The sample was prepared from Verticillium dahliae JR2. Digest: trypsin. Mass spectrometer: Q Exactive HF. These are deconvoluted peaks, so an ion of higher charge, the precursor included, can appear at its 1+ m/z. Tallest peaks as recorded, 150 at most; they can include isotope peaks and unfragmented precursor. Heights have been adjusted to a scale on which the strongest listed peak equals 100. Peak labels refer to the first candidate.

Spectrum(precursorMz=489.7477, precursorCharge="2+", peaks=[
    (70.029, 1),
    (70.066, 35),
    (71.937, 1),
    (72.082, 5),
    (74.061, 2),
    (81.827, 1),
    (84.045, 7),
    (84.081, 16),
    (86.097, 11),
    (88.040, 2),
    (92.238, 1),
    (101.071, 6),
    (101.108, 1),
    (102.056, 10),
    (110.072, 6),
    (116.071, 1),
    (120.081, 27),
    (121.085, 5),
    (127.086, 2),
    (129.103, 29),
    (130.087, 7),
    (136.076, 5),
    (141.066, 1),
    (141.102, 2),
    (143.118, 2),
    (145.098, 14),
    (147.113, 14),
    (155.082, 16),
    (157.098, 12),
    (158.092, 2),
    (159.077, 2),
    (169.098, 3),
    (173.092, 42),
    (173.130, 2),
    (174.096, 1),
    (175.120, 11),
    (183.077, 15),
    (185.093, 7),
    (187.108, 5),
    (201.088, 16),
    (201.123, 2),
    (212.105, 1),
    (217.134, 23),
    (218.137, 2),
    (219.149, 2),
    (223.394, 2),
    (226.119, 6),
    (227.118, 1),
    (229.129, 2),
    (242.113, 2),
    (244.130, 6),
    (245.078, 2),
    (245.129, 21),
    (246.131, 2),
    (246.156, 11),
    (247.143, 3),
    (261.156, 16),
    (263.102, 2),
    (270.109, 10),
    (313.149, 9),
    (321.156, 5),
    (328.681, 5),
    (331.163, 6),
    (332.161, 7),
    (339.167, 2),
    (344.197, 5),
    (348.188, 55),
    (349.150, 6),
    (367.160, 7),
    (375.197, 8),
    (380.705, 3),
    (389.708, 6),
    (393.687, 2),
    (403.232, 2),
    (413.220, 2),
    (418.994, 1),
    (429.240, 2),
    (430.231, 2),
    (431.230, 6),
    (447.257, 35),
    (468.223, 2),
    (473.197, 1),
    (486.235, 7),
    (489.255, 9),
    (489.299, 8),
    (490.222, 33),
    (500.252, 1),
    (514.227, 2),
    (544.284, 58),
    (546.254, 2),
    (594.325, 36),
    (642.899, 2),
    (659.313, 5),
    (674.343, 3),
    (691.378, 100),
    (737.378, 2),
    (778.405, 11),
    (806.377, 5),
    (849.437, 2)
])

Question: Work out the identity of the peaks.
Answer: 147.113 is y1 | 261.156 is y2 | 348.188 is y3 | 447.257 is y4 | 594.325 is y5 | 691.378 is y6 | 778.405 is y7 | 389.708 is y7++ | 201.088 is b2 | 129.103 is y1-H2O | 130.087 is y1-NH3 | 244.130 is y2-NH3 | 331.163 is y3-NH3 | 430.231 is y4-NH3 | 674.343 is y6-NH3 | 380.705 is y7-H2O++ | 183.077 is b2-H2O | 270.109 is b3-H2O | 367.160 is b4-H2O | 514.227 is b5-H2O | 102.056 is a1 | 173.092 is a2 | 141.066 is internal AS-H2O | 157.098 is internal SP-CO | 159.077 is internal AS | 169.098 is internal VS-H2O | 185.093 is internal SP | 187.108 is internal VS | 217.134 is internal PF-CO | 219.149 is internal FV-CO | 245.129 is internal PF | 247.143 is internal FV | 332.161 is internal SPF | 344.197 is internal PFV | 431.230 is internal SPFV | 70.066 is immonium P | 72.082 is immonium V | 84.045 is immonium E-H2O | 84.081 is immonium K-NH3 | 101.108 is immonium K | 120.081 is immonium F | 121.085 is immonium F isotope | 174.096 is a2 isotope | 218.137 is internal PF-CO isotope | 246.131 is internal PF isotope

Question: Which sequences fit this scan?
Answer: EASPFVSNK
Assignment confidence: 99%
Not ruled out: nothing close

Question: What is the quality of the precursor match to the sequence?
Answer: The m/z should be 489.7482 in theory, so the error is -1.0 ppm.

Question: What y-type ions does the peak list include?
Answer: y1, y2, y3, y4, y5, y6 and y7.